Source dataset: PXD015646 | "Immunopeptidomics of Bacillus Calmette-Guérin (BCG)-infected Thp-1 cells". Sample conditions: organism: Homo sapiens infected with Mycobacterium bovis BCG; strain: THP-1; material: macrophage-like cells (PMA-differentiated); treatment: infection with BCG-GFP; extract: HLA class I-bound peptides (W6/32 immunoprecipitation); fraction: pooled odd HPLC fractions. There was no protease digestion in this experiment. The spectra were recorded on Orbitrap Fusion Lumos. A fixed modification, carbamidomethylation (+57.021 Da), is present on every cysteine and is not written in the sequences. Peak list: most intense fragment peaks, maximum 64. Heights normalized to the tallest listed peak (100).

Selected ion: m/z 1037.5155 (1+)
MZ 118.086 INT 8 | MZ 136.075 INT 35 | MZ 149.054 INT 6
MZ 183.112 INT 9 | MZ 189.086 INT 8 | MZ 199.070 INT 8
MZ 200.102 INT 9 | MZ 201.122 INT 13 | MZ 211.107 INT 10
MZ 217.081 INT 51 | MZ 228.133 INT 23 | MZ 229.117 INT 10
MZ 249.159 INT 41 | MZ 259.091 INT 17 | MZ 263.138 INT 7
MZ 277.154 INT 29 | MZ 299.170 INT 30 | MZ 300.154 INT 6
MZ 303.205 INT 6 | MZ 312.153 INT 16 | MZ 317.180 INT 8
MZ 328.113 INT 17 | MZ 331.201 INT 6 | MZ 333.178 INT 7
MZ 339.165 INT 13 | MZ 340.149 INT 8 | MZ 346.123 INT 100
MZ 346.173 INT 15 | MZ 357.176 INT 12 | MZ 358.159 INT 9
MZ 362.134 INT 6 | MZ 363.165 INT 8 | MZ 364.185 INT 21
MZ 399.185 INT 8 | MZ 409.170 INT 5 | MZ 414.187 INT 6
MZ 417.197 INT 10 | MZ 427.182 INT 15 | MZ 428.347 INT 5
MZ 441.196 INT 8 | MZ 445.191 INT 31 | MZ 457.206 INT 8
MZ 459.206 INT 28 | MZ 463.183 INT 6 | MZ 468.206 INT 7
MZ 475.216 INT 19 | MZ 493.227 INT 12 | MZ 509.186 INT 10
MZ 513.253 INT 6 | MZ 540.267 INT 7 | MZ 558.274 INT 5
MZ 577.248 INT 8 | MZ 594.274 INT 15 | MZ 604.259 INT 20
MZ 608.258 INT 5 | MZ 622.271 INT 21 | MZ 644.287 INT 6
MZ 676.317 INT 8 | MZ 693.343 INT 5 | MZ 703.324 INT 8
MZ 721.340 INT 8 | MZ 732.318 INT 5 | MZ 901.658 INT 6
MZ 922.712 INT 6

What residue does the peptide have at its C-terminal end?
Valine, written V.

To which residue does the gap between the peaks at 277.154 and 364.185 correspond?
The two peaks differ by 87.031; this matches serine (S), residue mass 87.032.

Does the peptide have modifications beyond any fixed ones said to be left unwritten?
Negative.

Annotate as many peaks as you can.
- y1 +V, 118.086
- y3 +QA, 317.180
- b2 +YL, 277.154
- b3 +S, 364.185
- b4 +E, 493.227
- b5 +E, 622.271
- b6 +V, 721.340
- y3-H2O, 299.170
- b4-H2O, 475.216
- b5-H2O, 604.259
- b6-H2O, 703.324
- a2, 249.159
- a5, 594.274
- a6, 693.343
- int(SEE-H2O), 328.113
- int(EVQ-H2O), 339.165
- int(EEV-H2O), 340.149
- int(SEE), 346.123
- int(EVQ), 357.176
- int(EEV), 358.159
- int(SEEV), 445.191
- int(LSEE), 459.206
- immonium Y, 136.075

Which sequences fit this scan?
1. YLSEEVQAV - 0.99

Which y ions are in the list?
y1 and y3.

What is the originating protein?
Ubiquitin carboxyl-terminal hydrolase 39 (USP39, Q53GS9, Homo sapiens), residues 483 to 491.

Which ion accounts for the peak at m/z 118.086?
m/z: 118.086 | Ion: y1 | Description: the last residue (V), charge 1+

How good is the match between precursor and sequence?
The calculated value is m/z 1037.5150, and the resulting error is +0.5 ppm.